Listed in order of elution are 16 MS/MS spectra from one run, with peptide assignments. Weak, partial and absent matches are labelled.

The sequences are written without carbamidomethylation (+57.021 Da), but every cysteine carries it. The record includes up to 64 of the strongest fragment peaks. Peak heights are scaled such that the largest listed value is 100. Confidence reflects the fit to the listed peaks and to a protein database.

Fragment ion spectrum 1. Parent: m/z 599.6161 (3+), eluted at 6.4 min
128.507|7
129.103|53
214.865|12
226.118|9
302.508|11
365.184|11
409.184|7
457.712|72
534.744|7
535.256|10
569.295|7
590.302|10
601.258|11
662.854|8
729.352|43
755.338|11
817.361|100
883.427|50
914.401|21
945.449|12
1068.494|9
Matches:
1) KKNENDPGPPCNNANK | 90%
Modified residues: only the fixed ones | Explained intensity: 78% | Species: Nasonia vitripennis | Residues the ladder does not order: N3-D6, P7-G8, P10-K16
Fragment annotation:
| m/z | ion |
|---|---|
| 817.361 | y7 |
| 457.712 | y8²⁺ |
| 129.103 | b2²⁺ |
| 883.427 | b8 |
| 729.352 | b6 |
| 914.401 | y8 |
| 365.184 | b6²⁺ |
| 1068.494 | y10 |
| 409.184 | y7²⁺ |
| 534.744 | y10²⁺ |

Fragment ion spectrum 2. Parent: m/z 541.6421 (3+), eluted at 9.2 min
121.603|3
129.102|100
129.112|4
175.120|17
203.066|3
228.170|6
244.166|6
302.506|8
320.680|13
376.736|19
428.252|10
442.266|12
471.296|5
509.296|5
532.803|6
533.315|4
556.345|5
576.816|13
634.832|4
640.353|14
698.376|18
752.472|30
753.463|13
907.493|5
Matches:
1) VKKDPDSTPVKPSPK | 90%
Modified residues: none | Explained intensity: 66% | Residues the ladder does not order: V1-K2, K3-D4, P5-T8, P9-V10, P12-S13, P14-K15
Fragment annotation:
| m/z | ion |
|---|---|
| 129.102 | y1-H2O |
| 752.472 | y7 |
| 376.736 | y7²⁺ |
| 698.376 | y13²⁺ |
| 576.816 | y11²⁺ |
| 428.252 | y4 |
| 228.170 | b2 |
| 244.166 | y2 |
| 556.345 | y5 |
| 471.296 | b4 |

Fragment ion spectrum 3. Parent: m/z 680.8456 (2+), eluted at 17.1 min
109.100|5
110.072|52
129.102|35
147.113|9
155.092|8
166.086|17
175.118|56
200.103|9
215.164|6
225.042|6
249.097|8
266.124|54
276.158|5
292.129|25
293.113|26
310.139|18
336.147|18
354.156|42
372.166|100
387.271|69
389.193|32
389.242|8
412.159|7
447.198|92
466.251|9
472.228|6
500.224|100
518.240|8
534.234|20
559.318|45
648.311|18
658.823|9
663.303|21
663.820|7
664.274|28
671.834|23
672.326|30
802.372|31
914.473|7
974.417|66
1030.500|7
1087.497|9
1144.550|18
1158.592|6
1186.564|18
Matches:
1) AQTETRDGDLVR | 99%
Modified residues: none | Explained intensity: 33% | Species: Nasonia vitripennis | Residues the ladder does not order: A1-Q2, T3-E4, T5-D7, G8-D9
Fragment annotation:
| m/z | ion |
|---|---|
| 387.271 | y3 |
| 974.417 | b9 |
| 175.118 | y1 |
| 559.318 | y5 |
| 802.372 | b7 |
| 672.326 | precursor-NH3²⁺ |
| 671.834 | precursor-H2O²⁺ |
| 1186.564 | b11 |
| 1144.550 | y10-NH3 |
| 466.251 | y8²⁺ |
| 1087.497 | b10 |
| 200.103 | b2 |
| 914.473 | y8-NH3 |

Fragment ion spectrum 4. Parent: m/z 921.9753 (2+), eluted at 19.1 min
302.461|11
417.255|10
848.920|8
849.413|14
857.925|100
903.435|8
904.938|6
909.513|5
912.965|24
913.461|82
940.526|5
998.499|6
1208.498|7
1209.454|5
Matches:
1) RLQSINVENNEENRK | 60%
Fragment annotation:
| m/z | ion |
|---|---|
| 913.461 | precursor-NH3²⁺ |
| 912.965 | precursor-H2O²⁺ |
| 417.255 | y3 |
| 848.920 | b14²⁺ |
| 903.435 | y7 |
| 940.526 | b8 |

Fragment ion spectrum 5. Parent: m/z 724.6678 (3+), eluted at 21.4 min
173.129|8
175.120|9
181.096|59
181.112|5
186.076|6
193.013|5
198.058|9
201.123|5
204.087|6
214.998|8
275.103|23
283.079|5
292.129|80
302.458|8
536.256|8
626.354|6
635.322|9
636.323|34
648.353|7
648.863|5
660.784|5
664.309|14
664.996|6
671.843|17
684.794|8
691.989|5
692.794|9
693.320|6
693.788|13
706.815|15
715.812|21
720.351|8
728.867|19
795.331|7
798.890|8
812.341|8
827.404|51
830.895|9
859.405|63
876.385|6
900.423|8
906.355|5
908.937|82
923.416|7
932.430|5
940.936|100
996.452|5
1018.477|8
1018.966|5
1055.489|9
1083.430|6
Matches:
1) YQYGGM(ox)NAGQTGSRPSTPQR | 90%
Modified residues: oxidation on M6 | Explained intensity: 61% | Species: Nasonia vitripennis | Residues the ladder does not order: Y1-Q2, G5-M6, G9-Q19
Fragment annotation:
| m/z | ion |
|---|---|
| 940.936 | y18²⁺ |
| 908.937 | y18-CH4SO²⁺ |
| 292.129 | b2 |
| 859.405 | y17²⁺ |
| 827.404 | y17-CH4SO²⁺ |
| 636.323 | y12²⁺ |
| 275.103 | b2-NH3 |
| 728.867 | y14²⁺ |
| 671.843 | y13²⁺ |
| 830.895 | y16²⁺ |
| 175.120 | y1 |
| 798.890 | y16-CH4SO²⁺ |
| 720.351 | y14-NH3²⁺ |
| 996.452 | y19-NH3²⁺ |
| 932.430 | y18-NH3²⁺ |

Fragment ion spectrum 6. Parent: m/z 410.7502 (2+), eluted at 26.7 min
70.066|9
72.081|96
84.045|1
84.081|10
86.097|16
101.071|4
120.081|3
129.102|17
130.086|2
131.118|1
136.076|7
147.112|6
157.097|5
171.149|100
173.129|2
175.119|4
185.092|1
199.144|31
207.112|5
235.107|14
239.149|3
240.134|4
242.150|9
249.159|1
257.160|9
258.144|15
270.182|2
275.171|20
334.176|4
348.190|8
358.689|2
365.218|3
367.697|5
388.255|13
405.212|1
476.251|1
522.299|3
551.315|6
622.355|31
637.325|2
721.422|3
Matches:
1) VVAYIQK | 99%
Modified residues: none | Explained intensity: 90% | Species: Nasonia vitripennis | Residues the ladder does not order: none
Fragment annotation:
| m/z | ion |
|---|---|
| 171.149 | a2 |
| 72.081 | imm. V |
| 199.144 | b2 |
| 622.355 | y5 |
| 275.171 | y2 |
| 129.102 | y1-H2O |
| 86.097 | imm. L/I |
| 258.144 | y2-NH3 |
| 235.107 | internal AY |
| 388.255 | y3 |
| 84.081 | imm. K-NH3 |
| 257.160 | y2-H2O |
| 242.150 | internal IQ |
| 348.190 | internal AYI |
| 136.076 | imm. Y |
| 551.315 | y4 |
| 147.112 | y1 |
| 207.112 | internal AY-CO |
| 334.176 | internal VAY |
| 101.071 | imm. Q |
| 721.422 | y6 |
| 130.086 | y1-NH3 |
| 270.182 | b3 |
| 476.251 | internal AYIQ |
| 84.045 | imm. Q-NH3 |
| 405.212 | internal YIQ |

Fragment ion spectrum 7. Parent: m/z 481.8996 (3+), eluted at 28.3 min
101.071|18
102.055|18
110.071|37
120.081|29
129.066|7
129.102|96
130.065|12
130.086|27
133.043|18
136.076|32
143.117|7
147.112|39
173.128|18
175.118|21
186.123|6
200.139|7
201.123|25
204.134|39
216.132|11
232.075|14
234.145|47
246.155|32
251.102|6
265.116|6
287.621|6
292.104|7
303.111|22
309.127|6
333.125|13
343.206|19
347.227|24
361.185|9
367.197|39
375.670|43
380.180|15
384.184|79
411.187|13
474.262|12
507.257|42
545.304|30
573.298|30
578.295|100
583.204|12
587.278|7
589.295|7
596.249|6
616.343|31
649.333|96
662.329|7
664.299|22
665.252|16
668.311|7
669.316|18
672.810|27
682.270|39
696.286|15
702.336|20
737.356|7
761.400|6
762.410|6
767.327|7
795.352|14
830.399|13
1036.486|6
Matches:
1) VGNHCNLAACLSK | 99%
Modified residues: only the fixed ones | Explained intensity: 53% | Species: Nasonia vitripennis | Residues the ladder does not order: G2-N3, C5-N6
Fragment annotation:
| m/z | ion |
|---|---|
| 578.295 | y5 |
| 129.102 | a2 |
| 649.333 | y6 |
| 234.145 | y2 |
| 507.257 | y4 |
| 682.270 | b6 |
| 147.112 | y1 |
| 110.071 | imm. H |
| 672.810 | y12²⁺ |
| 130.086 | y1-NH3 |
| 201.123 | internal LS |
| 347.227 | y3 |
| 664.299 | y12-NH3²⁺ |
| 303.111 | internal AAC |
| 173.128 | internal LS-CO |
| 133.043 | imm. C(cam) |
| 665.252 | b6-NH3 |
| 232.075 | internal AC |
| 795.352 | b7 |
| 333.125 | b6-NH3²⁺ |
| 216.132 | y2-H2O |
| 587.278 | y10²⁺ |
| 762.410 | y7 |
| 1036.486 | y9 |
| 309.127 | internal GNH |
Likely also present: RLSSEEQAALDAR/3 at m/z 482.58, with y1 175.118, y2 246.155, y3 361.185, y4 474.262, y5 545.304, b5 573.298, y6 616.343, b6 702.336, b7 830.399

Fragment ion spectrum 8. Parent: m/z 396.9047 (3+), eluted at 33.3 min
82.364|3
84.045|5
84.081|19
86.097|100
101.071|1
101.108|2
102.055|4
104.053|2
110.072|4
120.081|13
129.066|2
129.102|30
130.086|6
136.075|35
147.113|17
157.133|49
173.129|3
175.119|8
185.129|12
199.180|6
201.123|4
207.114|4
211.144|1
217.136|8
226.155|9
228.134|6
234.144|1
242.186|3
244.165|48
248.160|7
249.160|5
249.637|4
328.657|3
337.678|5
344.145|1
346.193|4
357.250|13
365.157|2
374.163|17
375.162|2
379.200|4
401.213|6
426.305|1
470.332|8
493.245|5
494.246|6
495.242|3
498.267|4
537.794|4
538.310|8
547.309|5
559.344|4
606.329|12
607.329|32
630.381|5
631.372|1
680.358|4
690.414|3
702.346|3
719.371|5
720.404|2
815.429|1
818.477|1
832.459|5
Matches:
1) IKEQGYILPK | 99%
Modified residues: none | Explained intensity: 55% | Species: Nasonia vitripennis | Residues the ladder does not order: G5-Y6
Fragment annotation:
| m/z | ion |
|---|---|
| 86.097 | imm. L/I |
| 244.165 | y2 |
| 136.075 | imm. Y |
| 129.102 | y1-H2O |
| 84.081 | imm. K-NH3 |
| 147.113 | y1 |
| 357.250 | y3 |
| 226.155 | y2-H2O |
| 538.310 | y9²⁺ |
| 470.332 | y4 |
| 130.086 | y1-NH3 |
| 84.045 | imm. E-H2O |
| 832.459 | b7 |
| 719.371 | b6 |
| 102.055 | imm. E |
| 242.186 | b2 |
| 702.346 | b6-NH3 |
| 690.414 | y6 |
| 101.108 | imm. K |
| 815.429 | b7-NH3 |
| 211.144 | internal LP |
| 101.071 | imm. Q |
| 818.477 | y7 |

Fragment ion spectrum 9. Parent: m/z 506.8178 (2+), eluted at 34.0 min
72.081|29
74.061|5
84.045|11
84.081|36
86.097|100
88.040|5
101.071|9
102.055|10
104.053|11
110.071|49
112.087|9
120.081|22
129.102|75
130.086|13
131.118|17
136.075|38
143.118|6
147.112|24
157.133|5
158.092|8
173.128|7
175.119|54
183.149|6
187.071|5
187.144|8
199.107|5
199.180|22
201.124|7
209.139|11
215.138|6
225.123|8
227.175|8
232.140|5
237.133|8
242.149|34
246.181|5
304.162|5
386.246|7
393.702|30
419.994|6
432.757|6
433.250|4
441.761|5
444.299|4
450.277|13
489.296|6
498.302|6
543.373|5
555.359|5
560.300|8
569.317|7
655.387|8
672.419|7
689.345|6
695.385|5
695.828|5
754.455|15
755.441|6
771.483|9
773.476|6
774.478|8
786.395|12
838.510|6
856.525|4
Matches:
1) LQVEVLRR | 99%
Modified residues: none | Explained intensity: 40% | Residues the ladder does not order: L6-R7
Fragment annotation:
| m/z | ion |
|---|---|
| 86.097 | imm. L/I |
| 175.119 | y1 |
| 242.149 | b2 |
| 72.081 | imm. V |
| 754.455 | y6-NH3 |
| 450.277 | y7²⁺ |
| 84.045 | imm. E-H2O |
| 102.055 | imm. E |
| 771.483 | y6 |
| 112.087 | imm. R-NH3 |
| 101.071 | imm. Q |
| 225.123 | b2-NH3 |
| 655.387 | y5-NH3 |
| 158.092 | y1-NH3 |
| 386.246 | y6²⁺ |
| 672.419 | y5 |
| 838.510 | b7 |
| 498.302 | precursor-NH3²⁺ |
| 543.373 | y4 |
| 441.761 | y7-NH3²⁺ |
| 444.299 | y3 |

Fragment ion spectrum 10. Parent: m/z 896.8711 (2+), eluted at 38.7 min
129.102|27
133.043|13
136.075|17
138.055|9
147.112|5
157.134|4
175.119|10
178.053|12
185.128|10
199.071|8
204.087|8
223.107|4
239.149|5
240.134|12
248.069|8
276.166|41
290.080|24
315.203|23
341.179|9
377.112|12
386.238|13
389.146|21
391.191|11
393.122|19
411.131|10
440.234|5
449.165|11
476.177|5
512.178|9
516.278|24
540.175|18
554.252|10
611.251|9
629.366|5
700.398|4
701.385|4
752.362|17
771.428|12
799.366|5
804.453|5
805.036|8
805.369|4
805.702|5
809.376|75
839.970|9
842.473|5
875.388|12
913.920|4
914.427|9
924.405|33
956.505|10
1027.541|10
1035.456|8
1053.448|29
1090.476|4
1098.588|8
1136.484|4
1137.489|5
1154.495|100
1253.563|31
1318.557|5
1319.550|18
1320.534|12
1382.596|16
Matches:
1) YSCEVTEDGPTYDTR | 99%
Modified residues: only the fixed ones | Explained intensity: 60% | Residues the ladder does not order: Y1-C3, P10-T11
Fragment annotation:
| m/z | ion |
|---|---|
| 1154.495 | y10 |
| 809.376 | y7 |
| 276.166 | y2 |
| 924.405 | y8 |
| 1253.563 | y11 |
| 1053.448 | y9 |
| 290.080 | internal CE |
| 389.146 | internal CEV |
| 393.122 | b3-H2O |
| 540.175 | b4 |
| 752.362 | y6 |
| 136.075 | imm. Y |
| 1382.596 | y12 |
| 133.043 | imm. C(cam) |
| 377.112 | internal SCE |
| 391.191 | y3 |
| 411.131 | b3 |
| 175.119 | y1 |
| 554.252 | y4 |
| 512.178 | a4 |
| 248.069 | internal SC |
| 476.177 | internal SCEV |
| 1137.489 | y10-H2O 13C |
| 1136.484 | y10-H2O |
| 223.107 | a2 |

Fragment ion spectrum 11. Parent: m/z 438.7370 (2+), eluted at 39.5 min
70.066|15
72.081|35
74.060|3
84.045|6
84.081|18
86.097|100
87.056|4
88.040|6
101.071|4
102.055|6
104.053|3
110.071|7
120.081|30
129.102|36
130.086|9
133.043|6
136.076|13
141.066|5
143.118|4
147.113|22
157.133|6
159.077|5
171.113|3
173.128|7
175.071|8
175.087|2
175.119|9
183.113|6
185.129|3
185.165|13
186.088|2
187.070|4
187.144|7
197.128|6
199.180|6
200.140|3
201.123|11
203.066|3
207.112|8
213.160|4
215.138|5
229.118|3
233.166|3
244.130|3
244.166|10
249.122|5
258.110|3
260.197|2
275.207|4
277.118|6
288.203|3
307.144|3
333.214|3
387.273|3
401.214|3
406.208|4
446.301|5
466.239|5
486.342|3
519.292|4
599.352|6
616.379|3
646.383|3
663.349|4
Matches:
1) DSDIISVK | 98%
Modified residues: none | Explained intensity: 46% | Residues the ladder does not order: D1-S2, D3-I4, S6-V7
Fragment annotation:
| m/z | ion |
|---|---|
| 86.097 | imm. L/I |
| 129.102 | y1-H2O |
| 72.081 | imm. V |
| 147.113 | y1 |
| 84.081 | imm. K-NH3 |
| 130.086 | y1-NH3 |
| 175.071 | a2 |
| 88.040 | a1 |
| 215.138 | y4-NH3²⁺ |
| 446.301 | y4 |
| 333.214 | y3 |
| 203.066 | b2 |

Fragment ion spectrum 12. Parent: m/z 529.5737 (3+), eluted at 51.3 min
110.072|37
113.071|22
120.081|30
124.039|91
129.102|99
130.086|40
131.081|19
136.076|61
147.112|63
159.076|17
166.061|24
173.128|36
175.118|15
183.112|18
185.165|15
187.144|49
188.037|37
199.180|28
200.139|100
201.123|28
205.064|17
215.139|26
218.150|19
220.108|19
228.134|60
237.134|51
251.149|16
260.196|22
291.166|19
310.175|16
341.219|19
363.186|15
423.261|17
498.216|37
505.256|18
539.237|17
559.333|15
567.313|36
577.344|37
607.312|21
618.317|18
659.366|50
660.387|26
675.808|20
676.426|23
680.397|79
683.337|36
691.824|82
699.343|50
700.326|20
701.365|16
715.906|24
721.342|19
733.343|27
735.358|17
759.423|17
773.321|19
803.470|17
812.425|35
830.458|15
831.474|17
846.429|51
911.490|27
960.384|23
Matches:
1) GM(ox)PREDAMMEYLK | 99%
Modified residues: oxidation on M2 | Explained intensity: 22% | Residues the ladder does not order: G1-M2, P3-A7, M9-E10
Fragment annotation:
| m/z | ion |
|---|---|
| 129.102 | y1-H2O |
| 691.824 | y11²⁺ |
| 147.112 | y1 |
| 136.076 | imm. Y |
| 130.086 | y1-NH3 |
| 683.337 | y5 |
| 260.196 | y2 |
| 773.321 | b7 |
| 205.064 | b2 |
| 423.261 | y3 |

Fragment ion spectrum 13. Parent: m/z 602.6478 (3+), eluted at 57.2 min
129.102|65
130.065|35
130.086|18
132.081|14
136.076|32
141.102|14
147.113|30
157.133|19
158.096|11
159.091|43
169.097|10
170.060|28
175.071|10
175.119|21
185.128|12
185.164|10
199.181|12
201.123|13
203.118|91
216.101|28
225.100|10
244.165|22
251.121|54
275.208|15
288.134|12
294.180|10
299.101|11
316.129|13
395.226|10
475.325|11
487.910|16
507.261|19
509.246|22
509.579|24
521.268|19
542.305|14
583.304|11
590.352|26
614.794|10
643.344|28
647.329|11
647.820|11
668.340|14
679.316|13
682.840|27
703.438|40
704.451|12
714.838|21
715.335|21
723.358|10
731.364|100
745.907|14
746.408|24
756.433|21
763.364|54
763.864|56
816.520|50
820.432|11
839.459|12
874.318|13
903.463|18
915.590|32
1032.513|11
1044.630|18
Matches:
1) WESSSNAEVLIDTVKK | 99%
Modified residues: none | Explained intensity: 30% | Species: Nasonia vitripennis | Residues the ladder does not order: W1-E2, S3-A7, T13-V14
Fragment annotation:
| m/z | ion |
|---|---|
| 129.102 | y1-H2O |
| 816.520 | y7 |
| 159.091 | imm. W |
| 703.438 | y6 |
| 915.590 | y8 |
| 147.113 | y1 |
| 590.352 | y5 |
| 746.408 | y14²⁺ 13C |
| 903.463 | precursor²⁺ |
| 130.086 | y1-NH3 |
| 1044.630 | y9 |
| 275.208 | y2 |
| 745.907 | y14²⁺ |
| 316.129 | b2 |
| 874.318 | b8-NH3 |
| 288.134 | a2 |
| 475.325 | y4 |

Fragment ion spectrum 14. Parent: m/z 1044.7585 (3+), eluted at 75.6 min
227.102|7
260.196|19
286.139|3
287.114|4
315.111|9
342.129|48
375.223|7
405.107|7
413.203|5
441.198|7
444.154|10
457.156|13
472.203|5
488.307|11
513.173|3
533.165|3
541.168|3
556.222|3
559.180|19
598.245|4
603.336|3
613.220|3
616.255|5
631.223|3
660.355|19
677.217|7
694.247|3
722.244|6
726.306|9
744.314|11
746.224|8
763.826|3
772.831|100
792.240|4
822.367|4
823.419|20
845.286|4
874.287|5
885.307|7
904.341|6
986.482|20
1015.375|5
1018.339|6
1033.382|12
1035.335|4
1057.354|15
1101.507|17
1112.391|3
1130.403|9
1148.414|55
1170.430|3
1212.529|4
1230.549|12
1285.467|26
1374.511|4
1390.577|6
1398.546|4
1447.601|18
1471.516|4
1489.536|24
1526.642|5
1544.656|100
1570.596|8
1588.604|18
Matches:
1) IGDADGSGACEDPEDVPGCEDYYGDLDLK | 99%
Modified residues: only the fixed ones | Explained intensity: 84% | Residues the ladder does not order: I1-D3, A4-D5, G6-S7, G8-A9, P13-E14, L28-K29
Fragment annotation:
| m/z | ion |
|---|---|
| 772.831 | y13²⁺ |
| 1544.656 | y13 |
| 1148.414 | b12 |
| 342.129 | internal EDP |
| 1489.536 | b15 |
| 986.482 | y8 |
| 823.419 | y7 |
| 559.180 | internal PGCED |
| 260.196 | y2 |
| 660.355 | y6 |
| 1588.604 | b16 |
| 1447.601 | y12 |
| 1101.507 | y9 |
| 457.156 | internal DPED |
| 1230.549 | y10 |
| 1033.382 | b11 |
| 744.314 | b9 |
| 488.307 | y4 |
| 444.154 | internal PGCE |
| 1130.403 | b12-H2O |
| 726.306 | b9-H2O |
| 315.111 | internal PGC |
| 1570.596 | b16-H2O |
| 375.223 | y3 |
| 405.107 | internal CED |
| 227.102 | internal PE |
| 441.198 | internal PEDV |
| 722.244 | internal PGCEDY |
| 904.341 | b10 |
| 1390.577 | y11 |
| 472.203 | b5 |
| 1526.642 | y13-H2O |
| 1015.375 | b11-H2O |
| 616.255 | b7 |
| 822.367 | y14²⁺ |
| 598.245 | b7-H2O |
| 1374.511 | b14 |
| 1212.529 | y10-H2O |
| 1471.516 | b15-H2O |
| 763.826 | y13-H2O²⁺ |
| 286.139 | b3 |
| 603.336 | y5 |

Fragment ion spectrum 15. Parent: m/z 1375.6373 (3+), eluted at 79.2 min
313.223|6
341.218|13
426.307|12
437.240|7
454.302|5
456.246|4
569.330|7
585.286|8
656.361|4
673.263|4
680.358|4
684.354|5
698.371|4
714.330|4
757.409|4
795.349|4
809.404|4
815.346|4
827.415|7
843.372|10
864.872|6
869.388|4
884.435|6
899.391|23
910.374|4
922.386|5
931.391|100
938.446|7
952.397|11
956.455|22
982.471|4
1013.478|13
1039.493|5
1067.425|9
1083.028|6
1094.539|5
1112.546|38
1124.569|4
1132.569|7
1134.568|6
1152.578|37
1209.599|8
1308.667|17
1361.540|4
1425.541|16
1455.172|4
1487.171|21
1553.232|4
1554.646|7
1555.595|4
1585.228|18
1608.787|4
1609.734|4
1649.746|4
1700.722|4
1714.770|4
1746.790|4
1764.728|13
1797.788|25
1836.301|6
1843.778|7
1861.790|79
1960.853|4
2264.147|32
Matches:
1) LGLGIDEEEPVPEETKVAEEVPPLEGGEDDASRM(ox)EEVD | 90%
Modified residues: oxidation on M34 | Explained intensity: 76% | Species: Nasonia vitripennis | Residues the ladder does not order: L1-G4, P10-V11, P12-T15, K16-E20, P23-E25, G26-D29, A31-D38
Fragment annotation:
| m/z | ion |
|---|---|
| 931.391 | y17²⁺ |
| 1861.790 | y17 |
| 1152.578 | b11 |
| 2264.147 | b21 |
| 1797.788 | y17-CH4SO |
| 899.391 | y17-CH4SO²⁺ |
| 956.455 | b9 |
| 1487.171 | y27²⁺ |
| 1585.228 | y29²⁺ |
| 1425.541 | y13 |
| 341.218 | b4 |
| 1764.728 | y16 |
| 426.307 | a5 |
| 952.397 | y8 |
| 1067.425 | y9 |
| 585.286 | internal PEETK |
| 437.240 | internal PPLE |
| 827.415 | b8 |
| 938.446 | b9-H2O |
| 569.330 | b6 |
| 1132.569 | b21²⁺ |
| 1843.778 | y17-H2O |
| 1836.301 | y33²⁺ |
| 313.223 | a4 |
| 1134.568 | b11-H2O |
| 1083.028 | b20²⁺ |
| 454.302 | b5 |
| 922.386 | y17-H2O²⁺ |
| 684.354 | internal PEETKV |
| 1361.540 | y13-CH4SO |
| 680.358 | b7-H2O |
| 1455.172 | y27-CH4SO²⁺ |
| 1960.853 | y18 |
| 809.404 | b8-H2O |
| 1700.722 | y16-CH4SO |
| 1608.787 | b15 |
| 1553.232 | y29-CH4SO²⁺ |
| 698.371 | b7 |
| 1649.746 | y30²⁺ |

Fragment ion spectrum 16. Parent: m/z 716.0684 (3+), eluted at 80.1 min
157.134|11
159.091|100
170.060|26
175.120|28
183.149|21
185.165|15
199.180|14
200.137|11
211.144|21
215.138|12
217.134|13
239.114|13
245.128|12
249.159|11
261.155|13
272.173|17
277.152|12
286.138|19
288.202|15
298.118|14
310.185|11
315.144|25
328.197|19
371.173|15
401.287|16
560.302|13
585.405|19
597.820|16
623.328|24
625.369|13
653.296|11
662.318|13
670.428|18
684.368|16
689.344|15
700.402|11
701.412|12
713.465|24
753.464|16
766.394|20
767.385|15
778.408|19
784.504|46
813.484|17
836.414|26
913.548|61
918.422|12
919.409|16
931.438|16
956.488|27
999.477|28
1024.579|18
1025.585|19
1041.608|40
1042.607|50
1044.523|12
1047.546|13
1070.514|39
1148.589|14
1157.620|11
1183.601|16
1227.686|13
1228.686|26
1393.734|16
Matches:
1) KAQPSLKPLIAYFEGELNK | 99%
Modified residues: none | Explained intensity: 18% | Species: Nasonia vitripennis | Residues the ladder does not order: K1-A2, P4-L6, P8-L9, G15-L17, N18-K19
Fragment annotation:
| m/z | ion |
|---|---|
| 1070.514 | y9 |
| 999.477 | y8 |
| 836.414 | y7 |
| 328.197 | b3 |
| 753.464 | b7 |
| 1393.734 | y12 |
| 1183.601 | y10 |
| 689.344 | y6 |
| 625.369 | b6 |
| 261.155 | y2 |
| 560.302 | y5 |
| 310.185 | b3-H2O |
| 200.137 | b2 |

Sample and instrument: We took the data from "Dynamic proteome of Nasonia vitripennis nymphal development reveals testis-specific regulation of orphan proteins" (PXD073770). This sample is of Nasonia vitripennis origin. Digestion of the proteins employed trypsin. MS/MS acquired on Q Exactive HF.